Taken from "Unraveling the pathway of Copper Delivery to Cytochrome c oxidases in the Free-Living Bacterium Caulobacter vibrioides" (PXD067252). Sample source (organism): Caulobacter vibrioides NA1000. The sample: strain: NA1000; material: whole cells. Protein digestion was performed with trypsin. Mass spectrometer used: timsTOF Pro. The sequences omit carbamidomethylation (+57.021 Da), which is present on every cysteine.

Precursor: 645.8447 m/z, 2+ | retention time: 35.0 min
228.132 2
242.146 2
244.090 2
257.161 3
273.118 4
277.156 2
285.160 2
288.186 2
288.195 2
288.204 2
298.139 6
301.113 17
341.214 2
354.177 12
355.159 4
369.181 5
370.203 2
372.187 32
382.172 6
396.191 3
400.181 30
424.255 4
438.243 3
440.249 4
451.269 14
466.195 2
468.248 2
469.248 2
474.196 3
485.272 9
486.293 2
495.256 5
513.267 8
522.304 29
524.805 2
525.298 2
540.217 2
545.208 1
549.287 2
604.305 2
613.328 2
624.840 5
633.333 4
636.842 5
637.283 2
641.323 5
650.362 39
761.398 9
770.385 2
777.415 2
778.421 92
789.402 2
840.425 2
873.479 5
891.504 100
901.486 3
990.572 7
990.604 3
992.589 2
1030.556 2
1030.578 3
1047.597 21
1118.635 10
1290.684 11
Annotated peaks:
288.204 y(2) +LR
451.269 y(3) +Y
522.304 y(4) +A
650.362 y(5) +Q
778.421 y(6) +Q
891.504 y(7) +I
990.572 y(8) +V
1047.597 y(9) +G
1118.635 y(10) +A
244.090 b(3) +N(+0.98)GA
301.113 b(4) +G
400.181 b(5) +V
513.267 b(6) +I
641.323 b(7) +Q
840.425 b(9) +QA
633.333 y(5)-NH3
761.398 y(6)-NH3
1030.578 y(9)-NH3
382.172 b(5)-H2O
495.256 b(6)-H2O
273.118 a(4)
372.187 a(5)
485.272 a(6)
613.328 a(7)
636.842 p-H2O²⁺
1290.684 p
277.156 internal-YL
Possible sequences: {"N(+0.98)GAGVIQQAYLR": "99%"}
PTMs: deamidation on N1 | Theoretical neutral mass: 1289.6728 Da | Mass error: +1.6 ppm | Taxon: Caulobacter vibrioides | Observed mass: 1289.675 Da | Stretches of unproven order: N1-G2, L11-R12